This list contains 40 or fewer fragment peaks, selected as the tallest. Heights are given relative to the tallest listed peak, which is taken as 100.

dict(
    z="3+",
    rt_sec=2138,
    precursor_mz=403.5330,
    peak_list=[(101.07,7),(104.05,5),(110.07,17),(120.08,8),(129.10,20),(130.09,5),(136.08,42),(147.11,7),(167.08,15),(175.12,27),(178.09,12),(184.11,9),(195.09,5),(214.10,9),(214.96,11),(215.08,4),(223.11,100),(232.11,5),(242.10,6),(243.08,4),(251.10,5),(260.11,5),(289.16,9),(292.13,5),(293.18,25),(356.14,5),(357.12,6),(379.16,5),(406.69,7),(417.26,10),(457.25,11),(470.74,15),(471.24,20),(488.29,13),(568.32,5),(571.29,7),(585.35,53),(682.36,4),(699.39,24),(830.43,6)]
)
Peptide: SYQMNPANRK - firm
Modified residues: none
Molecular formula: C50H81N17O16S
Calculated monoisotopic mass: 1207.5768 Da
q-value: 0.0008
Observed mass: 1207.577 Da
Annotation: Q immonium = 101.07, M immonium = 104.05, y1-H2O = 129.10, y1-NH3 = 130.09, Y immonium = 136.08, y1 = 147.11, a2 = 223.11, internal QM-CO = 232.11, b2 = 251.10, internal QM = 260.11, internal YQ = 292.13, y5++ = 293.18, b3 = 379.16, y3 = 417.26, y8-NH3++ = 471.24, y4 = 488.29, y5-NH3 = 568.32, y5 = 585.35, y6-NH3 = 682.36, y6 = 699.39, y7 = 830.43

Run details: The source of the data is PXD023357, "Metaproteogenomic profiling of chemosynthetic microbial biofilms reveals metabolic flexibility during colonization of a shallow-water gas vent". Digestion of the proteins employed trypsin.